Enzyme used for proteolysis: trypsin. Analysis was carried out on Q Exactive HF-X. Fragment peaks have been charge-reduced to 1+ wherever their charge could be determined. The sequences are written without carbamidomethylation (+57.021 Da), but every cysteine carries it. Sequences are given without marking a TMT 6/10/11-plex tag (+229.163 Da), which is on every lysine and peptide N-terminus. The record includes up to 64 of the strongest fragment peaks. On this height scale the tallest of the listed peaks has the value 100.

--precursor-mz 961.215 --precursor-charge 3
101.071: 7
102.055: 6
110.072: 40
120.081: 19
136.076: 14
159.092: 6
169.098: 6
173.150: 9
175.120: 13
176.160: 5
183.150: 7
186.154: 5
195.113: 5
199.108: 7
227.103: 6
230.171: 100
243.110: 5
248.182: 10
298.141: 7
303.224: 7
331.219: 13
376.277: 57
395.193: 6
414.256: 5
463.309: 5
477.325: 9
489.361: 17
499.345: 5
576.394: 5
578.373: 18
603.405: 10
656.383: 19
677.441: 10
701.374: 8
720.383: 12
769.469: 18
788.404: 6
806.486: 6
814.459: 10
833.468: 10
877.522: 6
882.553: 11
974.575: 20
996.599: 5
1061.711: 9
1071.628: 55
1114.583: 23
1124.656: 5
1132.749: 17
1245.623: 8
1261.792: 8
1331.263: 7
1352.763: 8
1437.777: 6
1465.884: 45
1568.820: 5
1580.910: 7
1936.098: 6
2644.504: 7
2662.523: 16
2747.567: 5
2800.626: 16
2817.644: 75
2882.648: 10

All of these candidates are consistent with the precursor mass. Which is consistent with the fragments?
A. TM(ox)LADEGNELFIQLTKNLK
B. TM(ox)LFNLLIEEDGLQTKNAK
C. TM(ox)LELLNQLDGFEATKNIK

Option C.

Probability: 99%
Interpreted peaks:
101.071  immonium Q
102.055  immonium E
120.081  immonium F
230.171  intact tag
303.224  a1
331.219  b1
376.277  y1
414.256  b2-CH4SO
489.361  y2
603.405  y3
656.383  b4-CH4SO
720.383  b4
769.469  b5-CH4SO
833.468  b5
882.553  b6-CH4SO
996.599  b7-CH4SO
1061.711  y5
1124.656  b8-CH4SO
1132.749  y6
1261.792  y7
1352.763  b10-CH4SO
1465.884  y9
1580.910  y10
1936.098  y13